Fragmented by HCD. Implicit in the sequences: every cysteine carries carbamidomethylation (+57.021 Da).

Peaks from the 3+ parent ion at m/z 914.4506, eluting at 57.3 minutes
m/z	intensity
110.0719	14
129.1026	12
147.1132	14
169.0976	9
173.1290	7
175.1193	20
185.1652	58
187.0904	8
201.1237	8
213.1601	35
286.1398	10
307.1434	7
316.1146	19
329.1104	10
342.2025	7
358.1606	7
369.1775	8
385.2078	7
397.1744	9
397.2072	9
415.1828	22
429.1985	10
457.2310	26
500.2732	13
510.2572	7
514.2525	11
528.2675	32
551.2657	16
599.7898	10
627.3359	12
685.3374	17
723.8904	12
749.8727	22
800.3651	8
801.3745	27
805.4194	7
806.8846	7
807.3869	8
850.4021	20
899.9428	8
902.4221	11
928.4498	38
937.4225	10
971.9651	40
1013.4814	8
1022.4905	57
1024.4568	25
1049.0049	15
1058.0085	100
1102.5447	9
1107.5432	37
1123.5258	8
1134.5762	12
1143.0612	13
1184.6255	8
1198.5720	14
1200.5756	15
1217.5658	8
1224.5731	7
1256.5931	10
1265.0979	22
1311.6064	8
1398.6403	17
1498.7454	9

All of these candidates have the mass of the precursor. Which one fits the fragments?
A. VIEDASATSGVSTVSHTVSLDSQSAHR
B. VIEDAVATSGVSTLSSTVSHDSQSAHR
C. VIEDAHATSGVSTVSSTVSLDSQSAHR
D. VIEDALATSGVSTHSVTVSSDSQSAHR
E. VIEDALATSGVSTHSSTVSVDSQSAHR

VIEDAVATSGVSTLSSTVSHDSQSAHR, candidate B. Totals of matched b and y ions: 11 for A, 25 for B, 11 for C, 11 for D and 11 for E.

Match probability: 99%
Peak identities:
- 110.0719: imm. H
- 173.1290: int(LS-28)
- 175.1193: y1
- 185.1652: a2
- 201.1237: int(LS)
- 213.1601: b2
- 286.1398: int(DAV)
- 316.1146: int(EDA)
- 342.2025: b3
- 358.1606: int(IED)
- 415.1828: int(EDAV)
- 429.1985: int(IEDA)
- 457.2310: b4
- 500.2732: a5
- 510.2572: b5-18
- 528.2675: b5
- 627.3359: b6
- 685.3374: y6
- 800.3651: y7
- 806.8846: y15(2+)
- 807.3869: y15(2+)+i
- 850.4021: y16(2+)
- 899.9428: y17(2+)
- 928.4498: y18(2+)
- 937.4225: y8
- 971.9651: y19(2+)
- 1013.4814: y20-18(2+)
- 1022.4905: y20(2+)
- 1024.4568: y9
- 1049.0049: y21-18(2+)
- 1058.0085: y21(2+)
- 1107.5432: y22(2+)
- 1123.5258: y10
- 1143.0612: y23(2+)
- 1200.5756: y24(2+)
- 1224.5731: y11
- 1256.5931: y25-17(2+)
- 1265.0979: y25(2+)
- 1311.6064: y12
- 1398.6403: y13